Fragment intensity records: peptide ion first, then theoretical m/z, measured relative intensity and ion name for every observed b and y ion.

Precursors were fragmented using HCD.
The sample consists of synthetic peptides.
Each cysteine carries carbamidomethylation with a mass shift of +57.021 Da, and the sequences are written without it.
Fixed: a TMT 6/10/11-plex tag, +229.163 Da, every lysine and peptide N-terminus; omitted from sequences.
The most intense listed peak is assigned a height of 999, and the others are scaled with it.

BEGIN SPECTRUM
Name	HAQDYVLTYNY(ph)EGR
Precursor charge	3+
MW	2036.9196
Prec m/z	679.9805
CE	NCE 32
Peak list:
m/z 175.119, Int. 70 <y1+>
m/z 232.140, Int. 110 <y2+>
m/z 283.666, Int. 120 <b3++>
m/z 341.180, Int. 999 <b4++>
m/z 361.183, Int. 60 <y3+>
m/z 367.229, Int. 60 <b1+>
m/z 422.711, Int. 889 <b5++>
m/z 438.266, Int. 70 <b2+>
m/z 441.163, Int. 80 <y6++>
m/z 472.245, Int. 340 <b6++>
m/z 491.687, Int. 60 <y7++>
m/z 528.787, Int. 30 <b7++>
m/z 548.229, Int. 30 <y8++>
m/z 566.325, Int. 60 <b3+>
m/z 579.311, Int. 40 <b8++>
m/z 604.213, Int. 160 <y4+>
m/z 681.352, Int. 480 <b4+>
m/z 718.256, Int. 420 <y5+>
m/z 844.415, Int. 400 <b5+>
m/z 881.319, Int. 470 <y6+>
m/z 943.484, Int. 380 <b6+>
m/z 982.367, Int. 549 <y7+>
m/z 1056.568, Int. 80 <b7+>
m/z 1095.451, Int. 360 <y8+>
m/z 1194.519, Int. 60 <y9+>
END SPECTRUM

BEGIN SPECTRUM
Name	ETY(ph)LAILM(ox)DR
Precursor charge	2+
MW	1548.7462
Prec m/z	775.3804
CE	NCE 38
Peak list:
m/z 175.119, Int. 999 <y1+>
m/z 290.146, Int. 210 <y2+>
m/z 359.213, Int. 410 <b1+>
m/z 437.181, Int. 40 <y3+>
m/z 460.260, Int. 160 <b2+>
m/z 550.265, Int. 80 <y4+>
m/z 663.349, Int. 20 <y5+>
m/z 703.290, Int. 120 <b3+>
m/z 734.387, Int. 330 <y6+>
m/z 816.374, Int. 280 <b4+>
m/z 887.411, Int. 639 <b5+>
m/z 1000.495, Int. 440 <b6+>
m/z 1113.579, Int. 110 <b7+>
m/z 1191.548, Int. 30 <y9+>
END SPECTRUM

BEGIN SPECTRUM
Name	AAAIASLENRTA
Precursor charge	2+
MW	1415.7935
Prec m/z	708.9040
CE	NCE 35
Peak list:
m/z 191.103, Int. 110 <y2+>
m/z 301.207, Int. 849 <b1+>
m/z 347.204, Int. 70 <y3+>
m/z 372.244, Int. 699 <b2+>
m/z 443.282, Int. 999 <b3+>
m/z 461.247, Int. 979 <y4+>
m/z 556.366, Int. 769 <b4+>
m/z 590.289, Int. 70 <y5+>
m/z 613.856, Int. 519 <b10++>
m/z 627.403, Int. 599 <b5+>
m/z 664.380, Int. 150 <b11++>
m/z 703.373, Int. 90 <y6+>
m/z 714.435, Int. 629 <b6+>
m/z 790.405, Int. 220 <y7+>
m/z 827.519, Int. 170 <b7+>
m/z 861.442, Int. 380 <y8+>
m/z 956.561, Int. 310 <b8+>
m/z 974.527, Int. 250 <y9+>
m/z 1045.564, Int. 300 <y10+>
m/z 1070.604, Int. 80 <b9+>
m/z 1116.601, Int. 400 <y11+>
END SPECTRUM

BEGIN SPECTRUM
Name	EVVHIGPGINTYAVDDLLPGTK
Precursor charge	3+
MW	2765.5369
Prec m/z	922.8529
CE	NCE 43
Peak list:
m/z 316.202, Int. 20 <y4++>
m/z 347.708, Int. 280 <b4++>
m/z 359.213, Int. 190 <b1+>
m/z 376.276, Int. 220 <y1+>
m/z 404.250, Int. 60 <b5++>
m/z 432.761, Int. 140 <b6++>
m/z 458.281, Int. 380 <b2+>
m/z 477.323, Int. 90 <y2+>
m/z 481.287, Int. 30 <b7++>
m/z 509.798, Int. 250 <b8++>
m/z 534.345, Int. 180 <y3+>
m/z 557.350, Int. 709 <b3+>
m/z 566.340, Int. 90 <b9++>
m/z 623.361, Int. 170 <b10++>
m/z 631.398, Int. 999 <y4+>
m/z 673.885, Int. 70 <b11++>
m/z 694.409, Int. 669 <b4+>
m/z 744.482, Int. 90 <y5+>
m/z 755.417, Int. 30 <b12++>
m/z 790.935, Int. 40 <b13++>
m/z 807.493, Int. 200 <b5+>
m/z 857.566, Int. 10 <y6+>
m/z 864.514, Int. 130 <b6+>
m/z 972.593, Int. 10 <y7+>
m/z 1018.588, Int. 20 <b8+>
m/z 1087.620, Int. 20 <y8+>
END SPECTRUM

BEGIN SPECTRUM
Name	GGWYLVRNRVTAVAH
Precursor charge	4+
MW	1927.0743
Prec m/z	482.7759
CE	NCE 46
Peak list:
m/z 156.077, Int. 999 <y1+>
m/z 227.114, Int. 120 <y2+>
m/z 287.192, Int. 40 <b1+>
m/z 344.213, Int. 170 <b2+>
m/z 444.589, Int. 50 <b9+++>
m/z 511.295, Int. 90 <b11+++>
m/z 530.292, Int. 230 <b3+>
m/z 531.308, Int. 70 <b7++>
m/z 534.974, Int. 40 <b12+++>
m/z 567.997, Int. 20 <b13+++>
m/z 588.330, Int. 20 <b8++>
m/z 597.336, Int. 40 <y6+>
m/z 666.380, Int. 30 <b9++>
m/z 693.356, Int. 160 <b4+>
m/z 806.440, Int. 50 <b5+>
m/z 851.491, Int. 50 <b13++>
m/z 905.508, Int. 20 <b6+>
END SPECTRUM

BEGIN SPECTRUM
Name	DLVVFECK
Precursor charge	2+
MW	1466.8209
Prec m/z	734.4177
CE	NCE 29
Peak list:
m/z 345.197, Int. 559 <b1+>
m/z 376.276, Int. 160 <y1+>
m/z 458.281, Int. 559 <b2+>
m/z 536.306, Int. 500 <y2+>
m/z 557.350, Int. 999 <b3+>
m/z 656.418, Int. 749 <b4+>
m/z 665.349, Int. 370 <y3+>
m/z 803.486, Int. 330 <b5+>
m/z 812.417, Int. 979 <y4+>
m/z 911.486, Int. 879 <y5+>
m/z 932.529, Int. 370 <b6+>
m/z 1010.554, Int. 519 <y6+>
m/z 1092.560, Int. 60 <b7+>
m/z 1123.638, Int. 430 <y7+>
END SPECTRUM

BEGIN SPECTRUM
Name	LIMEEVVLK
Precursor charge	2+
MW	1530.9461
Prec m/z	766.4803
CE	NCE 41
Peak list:
m/z 343.254, Int. 999 <b1+>
m/z 344.252, Int. 130 <y4++>
m/z 376.276, Int. 539 <y1+>
m/z 456.338, Int. 559 <b2+>
m/z 489.360, Int. 440 <y2+>
m/z 587.379, Int. 250 <b3+>
m/z 588.428, Int. 260 <y3+>
m/z 687.497, Int. 140 <y4+>
m/z 716.421, Int. 320 <b4+>
m/z 816.539, Int. 100 <y5+>
m/z 845.464, Int. 639 <b5+>
m/z 944.532, Int. 320 <b6+>
m/z 1043.601, Int. 160 <b7+>
m/z 1076.622, Int. 100 <y7+>
m/z 1156.685, Int. 40 <b8+>
m/z 1189.706, Int. 50 <y8+>
END SPECTRUM

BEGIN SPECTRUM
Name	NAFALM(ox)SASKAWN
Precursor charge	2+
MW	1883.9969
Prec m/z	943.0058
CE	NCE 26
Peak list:
m/z 415.250, Int. 250 <b2+>
m/z 562.319, Int. 250 <b3+>
m/z 633.356, Int. 250 <b4+>
m/z 746.440, Int. 250 <b5+>
m/z 748.421, Int. 500 <b10++>
m/z 783.939, Int. 749 <b11++>
m/z 876.979, Int. 999 <b12++>
END SPECTRUM